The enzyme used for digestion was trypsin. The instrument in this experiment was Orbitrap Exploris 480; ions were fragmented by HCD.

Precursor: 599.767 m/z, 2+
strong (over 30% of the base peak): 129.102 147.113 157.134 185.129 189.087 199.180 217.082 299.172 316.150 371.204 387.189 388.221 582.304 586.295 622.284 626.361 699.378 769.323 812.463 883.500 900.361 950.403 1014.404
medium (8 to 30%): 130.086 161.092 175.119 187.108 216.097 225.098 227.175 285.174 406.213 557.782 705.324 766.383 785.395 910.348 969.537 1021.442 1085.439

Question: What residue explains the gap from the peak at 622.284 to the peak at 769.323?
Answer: The two peaks differ by 147.039; this matches methionine (M) with oxidation, residue mass 147.035.

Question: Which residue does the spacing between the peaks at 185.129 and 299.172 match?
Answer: The match is asparagine (N): gap 114.043, residue mass 114.043.

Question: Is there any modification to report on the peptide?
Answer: Yes, it carries oxidation on M5.

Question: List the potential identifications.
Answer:
  LANMM[Oxidation]SEMQK [0.98]

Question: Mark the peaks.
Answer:
- 129.102: y1-H2O
- 130.086: y1-NH3
- 147.113: y1
- 157.134: a2
- 185.129: b2
- 299.172: b3
- 406.213: y3
- 622.284: y5
- 705.324: y6-CH4SO
- 769.323: y6
- 900.361: y7
- 950.403: y8-CH4SO
- 1014.404: y8
- 1021.442: y9-CH4SO
- 1085.439: y9

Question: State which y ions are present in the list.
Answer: y1, y3, y5, y6, y7, y8 and y9.

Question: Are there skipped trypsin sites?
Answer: No, none.

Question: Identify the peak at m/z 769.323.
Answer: mz=769.323; ion=y6; description=the last 6 residues (MSEMQK), charge 1+

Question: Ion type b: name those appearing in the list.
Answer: b2 and b3.